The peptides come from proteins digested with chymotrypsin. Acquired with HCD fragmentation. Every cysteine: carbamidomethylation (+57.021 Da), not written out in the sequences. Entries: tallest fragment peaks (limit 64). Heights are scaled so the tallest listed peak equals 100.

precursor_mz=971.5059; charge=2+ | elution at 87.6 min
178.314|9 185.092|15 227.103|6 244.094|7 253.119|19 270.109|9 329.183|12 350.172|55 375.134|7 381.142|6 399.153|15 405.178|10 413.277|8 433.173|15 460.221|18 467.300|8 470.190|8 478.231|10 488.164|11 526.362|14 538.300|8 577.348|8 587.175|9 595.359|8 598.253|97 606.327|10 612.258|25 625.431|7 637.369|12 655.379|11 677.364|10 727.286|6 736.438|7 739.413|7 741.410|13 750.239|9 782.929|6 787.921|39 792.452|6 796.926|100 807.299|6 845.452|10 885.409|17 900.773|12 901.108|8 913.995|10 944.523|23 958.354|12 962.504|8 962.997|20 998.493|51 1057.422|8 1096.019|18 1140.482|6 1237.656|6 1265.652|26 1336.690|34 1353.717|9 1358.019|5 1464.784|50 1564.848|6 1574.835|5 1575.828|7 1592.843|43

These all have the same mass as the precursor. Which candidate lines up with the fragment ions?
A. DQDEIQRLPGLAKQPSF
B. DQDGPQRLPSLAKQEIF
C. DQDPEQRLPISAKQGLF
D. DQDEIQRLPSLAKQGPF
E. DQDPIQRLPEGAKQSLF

Answer: A, DQDEIQRLPGLAKQPSF. Number of matched b and y ions: 18 for A, 3 for B, 3 for C, 7 for D and 3 for E.

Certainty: very high, 99%
Peak labels:
* 185.09 = internal PS
* 244.09 = b2
* 253.12 = y2
* 350.17 = y3
* 460.22 = y4-H2O
* 467.30 = internal PGLAK
* 478.23 = y4
* 488.16 = b4
* 595.36 = internal PGLAKQ
* 606.33 = y5
* 677.36 = y6
* 787.92 = b14-H2O 2+
* 792.45 = y14 2+
* 796.93 = b14 2+
* 845.45 = b15 2+
* 885.41 = b7
* 914.00 = y16 2+
* 944.52 = y9
* 962.50 = prec-H2O 2+
* 963.00 = prec-NH3 2+
* 998.49 = b8
* 1237.66 = a11
* 1265.65 = b11
* 1336.69 = b12
* 1464.78 = b13
* 1564.85 = a14
* 1574.84 = b14-H2O
* 1575.83 = b14-NH3
* 1592.84 = b14